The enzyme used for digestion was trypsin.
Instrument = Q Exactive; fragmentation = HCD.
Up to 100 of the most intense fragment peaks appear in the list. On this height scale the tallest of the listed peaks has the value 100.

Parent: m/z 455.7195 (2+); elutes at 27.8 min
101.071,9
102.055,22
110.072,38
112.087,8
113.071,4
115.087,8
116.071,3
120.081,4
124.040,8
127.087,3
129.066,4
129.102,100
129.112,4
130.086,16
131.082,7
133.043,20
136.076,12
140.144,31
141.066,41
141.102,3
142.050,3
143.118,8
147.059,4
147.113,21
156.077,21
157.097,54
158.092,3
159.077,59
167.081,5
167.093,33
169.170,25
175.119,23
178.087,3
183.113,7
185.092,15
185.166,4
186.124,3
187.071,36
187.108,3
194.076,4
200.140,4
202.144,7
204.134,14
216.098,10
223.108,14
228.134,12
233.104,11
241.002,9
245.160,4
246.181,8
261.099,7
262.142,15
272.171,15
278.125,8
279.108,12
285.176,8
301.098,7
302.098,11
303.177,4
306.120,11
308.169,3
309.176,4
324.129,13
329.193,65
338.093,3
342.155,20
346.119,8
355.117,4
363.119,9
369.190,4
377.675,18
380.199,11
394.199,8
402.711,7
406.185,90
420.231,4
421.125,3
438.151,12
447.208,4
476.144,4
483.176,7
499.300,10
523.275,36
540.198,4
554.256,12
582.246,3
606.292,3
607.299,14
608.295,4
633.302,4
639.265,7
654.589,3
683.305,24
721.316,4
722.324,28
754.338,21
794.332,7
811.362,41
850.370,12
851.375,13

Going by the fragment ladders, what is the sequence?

Precursor neutral mass is 909.424 Da (m/z 455.7195, charge state 2+).

y ladder, starting at 19.018 for water plus a proton, read from the C-terminus:
y1 175.119: +156.101 = R
y2 272.171: +97.052 = P
y3 329.193: +57.022 = G
y4 523.275: +194.082 = H(+57.02)
y5 683.305: +160.030 = C(+57.02)
y6 754.338: +71.033 = A
y7 811.362: +57.024 = G
Going from the last y ion to the whole peptide (MH+): 99.07 = V

The b ions, taken from the N-terminus, build up from a proton (1.007):
b ion 157.097: +156.090 = a gap (could be R, or G + V, in either order)
b ion 228.134: +71.037 = A
b ion 582.246: +354.112 = a stretch that the mass alone does not identify
b ion 639.265: +57.019 = G
MH+ less water exceeds the last b ion by 253.16, corresponding to a gap (could be P + R, in either order)

The match is VGAC(cam)H(cam)GPR (calculated mass 909.424 Da).

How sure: 90%
Assignments: 175.119 -> y1 | 272.171 -> y2 | 329.193 -> y3 | 523.275 -> y4 | 262.142 -> y4 2+ | 683.305 -> y5 | 342.155 -> y5 2+ | 754.338 -> y6 | 377.675 -> y6 2+ | 811.362 -> y7 | 406.185 -> y7 2+ | 157.097 -> b2 | 228.134 -> b3 | 582.246 -> b5 | 639.265 -> b6 | 158.092 -> y1-NH3 | 794.332 -> y7-NH3 | 129.102 -> a2 | 200.140 -> a3 | 447.208 -> precursor-NH3 2+ | 101.071 -> internal GA-CO | 129.066 -> internal GA | 355.117 -> internal C(cam)H(cam) | 483.176 -> internal GAC(cam)H(cam) | 110.072 -> imm H | 112.087 -> imm R-NH3 | 129.112 -> imm R | 133.043 -> imm C(cam)